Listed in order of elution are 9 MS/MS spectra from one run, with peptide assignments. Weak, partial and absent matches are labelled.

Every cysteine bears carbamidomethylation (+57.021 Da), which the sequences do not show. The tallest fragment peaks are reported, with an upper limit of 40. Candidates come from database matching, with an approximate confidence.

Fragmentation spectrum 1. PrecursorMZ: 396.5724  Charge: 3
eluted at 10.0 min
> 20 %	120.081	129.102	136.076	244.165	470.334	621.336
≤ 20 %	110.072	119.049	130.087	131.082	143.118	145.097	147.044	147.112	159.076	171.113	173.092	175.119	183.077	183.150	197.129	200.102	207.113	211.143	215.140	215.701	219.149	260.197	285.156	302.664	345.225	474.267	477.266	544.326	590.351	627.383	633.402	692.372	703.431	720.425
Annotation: 129.102 y1-H2O+, 130.087 y1-NH3+, 147.112 y1+, 183.077 b2-NH3+, 200.102 b2+, 477.266 y4+, 590.351 y5+, 703.431 y6+
Likeliest peptide: AQITAIIDKSK
Estimated confidence: 0.45
Not ruled out: AQITALIDKSK [0.45]
The I/L forms fit the peaks equally well.

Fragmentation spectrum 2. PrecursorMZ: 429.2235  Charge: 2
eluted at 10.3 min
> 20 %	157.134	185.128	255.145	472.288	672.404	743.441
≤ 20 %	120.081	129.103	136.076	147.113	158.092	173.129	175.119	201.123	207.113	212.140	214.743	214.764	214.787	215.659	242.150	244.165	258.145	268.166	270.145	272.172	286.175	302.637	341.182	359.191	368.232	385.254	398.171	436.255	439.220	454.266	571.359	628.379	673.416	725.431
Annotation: 120.081 imm. F, 129.103 y1-H2O+, 136.076 imm. Y, 147.113 y1+, 157.134 a2+, 185.128 b2+, 244.165 a3+, 258.145 y2-H2O+, 439.220 y3+
Likeliest peptide: AISFYEK
Estimated confidence: 0.85
Precursor error: -0.7 ppm
Intensity explained: 21%
Taxon: Brachypodium distachyon

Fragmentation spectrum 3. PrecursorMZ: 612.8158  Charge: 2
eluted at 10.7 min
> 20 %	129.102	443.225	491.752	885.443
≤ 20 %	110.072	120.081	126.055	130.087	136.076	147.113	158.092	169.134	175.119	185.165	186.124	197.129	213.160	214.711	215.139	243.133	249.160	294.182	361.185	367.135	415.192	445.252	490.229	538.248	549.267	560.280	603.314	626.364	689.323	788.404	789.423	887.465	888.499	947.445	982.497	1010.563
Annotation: 158.092 y1-NH3+, 169.134 int PV-CO, 175.119 y1+, 197.129 int PV, 215.139 a2+, 243.133 b2+, 294.182 int PPV, 443.225 y8++, 445.252 y4+, 491.752 y9++, 538.248 int PPVED, 560.280 y5+, 689.323 y6+, 885.443 y8+, 982.497 y9+
Likeliest peptide: ELPPVEDAQAR
Estimated confidence: 0.99
Precursor error: +2.0 ppm
Intensity explained: 63%
Taxon: Brachypodium distachyon

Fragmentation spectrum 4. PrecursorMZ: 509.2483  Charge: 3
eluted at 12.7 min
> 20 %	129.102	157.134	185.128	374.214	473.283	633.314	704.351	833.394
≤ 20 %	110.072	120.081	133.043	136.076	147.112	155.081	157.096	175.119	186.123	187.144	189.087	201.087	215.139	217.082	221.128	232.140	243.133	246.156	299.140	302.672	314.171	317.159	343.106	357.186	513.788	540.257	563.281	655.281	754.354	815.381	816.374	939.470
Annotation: 129.102 a2+, 136.076 imm. Y, 157.096 b2+, 175.119 y1+, 540.257 y4+, 655.281 y5+, 754.354 y6+, 939.470 y8+
Likeliest peptide: VGTDDVGKVDMAYR
Estimated confidence: 0.90
Precursor error: -0.8 ppm
Intensity explained: 15%
Taxon: Brachypodium distachyon

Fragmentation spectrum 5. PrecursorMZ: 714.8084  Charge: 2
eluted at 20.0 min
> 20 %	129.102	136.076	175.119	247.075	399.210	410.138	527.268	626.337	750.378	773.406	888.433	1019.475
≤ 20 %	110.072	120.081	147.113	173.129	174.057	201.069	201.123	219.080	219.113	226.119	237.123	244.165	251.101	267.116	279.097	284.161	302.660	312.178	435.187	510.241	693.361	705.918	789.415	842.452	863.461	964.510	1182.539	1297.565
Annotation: 110.072 imm. H, 120.081 imm. F, 136.076 imm. Y, 175.119 y1+, 219.080 a2+, 247.075 b2+, 251.101 int DY-CO, 279.097 int DY, 312.178 y2+, 399.210 y3+, 410.138 b3+, 510.241 y8++, 527.268 y4+, 626.337 y5+, 773.406 y6+, 888.433 y7+, 1019.475 y8+, 1182.539 y9+, 1297.565 y10+
Likeliest peptide: MDYMDFVQSHR
Estimated confidence: 0.99
Precursor error: +4.2 ppm
Intensity explained: 69%
Taxon: Brachypodium distachyon

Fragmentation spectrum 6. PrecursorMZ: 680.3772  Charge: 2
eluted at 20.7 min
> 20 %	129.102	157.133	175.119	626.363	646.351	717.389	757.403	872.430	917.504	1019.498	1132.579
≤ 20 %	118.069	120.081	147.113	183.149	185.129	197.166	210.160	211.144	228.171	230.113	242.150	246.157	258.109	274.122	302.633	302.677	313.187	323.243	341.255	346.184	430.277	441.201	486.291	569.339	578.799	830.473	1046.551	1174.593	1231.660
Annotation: 120.081 imm. F, 175.119 y1+, 210.160 b2-H2O+, 211.144 b2-NH3+, 228.171 b2+, 323.243 b3-H2O+, 341.255 b3+, 569.339 y5+, 626.363 y6+, 757.403 y7+, 872.430 y8+, 1019.498 y9+, 1132.579 y10+, 1231.660 y11+
Likeliest peptide: KVLFDMGPPISR
Estimated confidence: 0.99
Precursor error: +1.3 ppm
Intensity explained: 37%
Taxon: Brachypodium distachyon

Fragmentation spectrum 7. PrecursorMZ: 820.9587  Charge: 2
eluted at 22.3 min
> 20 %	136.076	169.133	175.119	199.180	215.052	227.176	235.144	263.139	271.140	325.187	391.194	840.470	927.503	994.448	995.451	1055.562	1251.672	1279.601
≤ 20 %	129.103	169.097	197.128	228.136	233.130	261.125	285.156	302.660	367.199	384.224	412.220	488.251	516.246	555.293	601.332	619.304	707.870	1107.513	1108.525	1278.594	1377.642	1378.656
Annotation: 136.076 imm. Y, 175.119 y1+, 199.180 a2+, 227.176 b2+, 271.140 int GNV, 285.156 int NVA, 325.187 int PVQ, 412.220 int PVQS, 488.251 int YPVQ, 707.870 y13++, 840.470 y8+, 927.503 y9+, 1055.562 y10+, 1251.672 y12+
Likeliest peptide: LIYPVQSPGNVANLR
Estimated confidence: 0.90
Precursor error: -1.1 ppm
Intensity explained: 36%
Taxon: Brachypodium distachyon

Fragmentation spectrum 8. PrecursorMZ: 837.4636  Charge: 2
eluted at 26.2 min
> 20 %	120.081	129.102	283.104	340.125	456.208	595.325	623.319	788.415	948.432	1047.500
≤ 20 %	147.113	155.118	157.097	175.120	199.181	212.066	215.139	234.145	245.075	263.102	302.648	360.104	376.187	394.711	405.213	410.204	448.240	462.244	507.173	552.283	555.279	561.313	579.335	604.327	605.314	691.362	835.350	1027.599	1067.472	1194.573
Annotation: 120.081 imm. F, 175.120 y1+, 376.187 b3+, 579.335 y5+
Likeliest peptide: FLDILQDLHGPHLR
Estimated confidence: 0.60

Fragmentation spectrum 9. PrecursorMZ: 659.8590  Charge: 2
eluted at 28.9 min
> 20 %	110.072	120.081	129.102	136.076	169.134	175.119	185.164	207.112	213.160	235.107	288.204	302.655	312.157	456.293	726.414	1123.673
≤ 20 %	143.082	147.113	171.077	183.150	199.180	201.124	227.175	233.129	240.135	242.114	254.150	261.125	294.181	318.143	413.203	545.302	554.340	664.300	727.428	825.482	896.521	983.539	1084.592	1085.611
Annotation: 120.081 imm. F, 129.102 y1-H2O+, 136.076 imm. Y, 147.113 y1+, 201.124 int VT, 207.112 a2+, 235.107 b2+, 294.181 y2+, 318.143 b3-H2O+, 554.340 y4+, 726.414 y6+, 825.482 y7+, 896.521 y8+, 983.539 y9+, 1084.592 y10+
Likeliest peptide: YATSAVTAFLFK
Estimated confidence: 0.99
Precursor error: +5.0 ppm
Intensity explained: 48%
Taxon: Brachypodium distachyon

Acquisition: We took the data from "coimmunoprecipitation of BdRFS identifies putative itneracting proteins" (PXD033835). Sample source (organism): Brachypodium distachyon. Sample details: material: leaf; health: healthy; extract: co-immunoprecipitation eluate, in-gel trypsin digest. Protease for the digest: trypsin. The peptide ions were fragmented by HCD; the mass spectrometer was Q Exactive HF.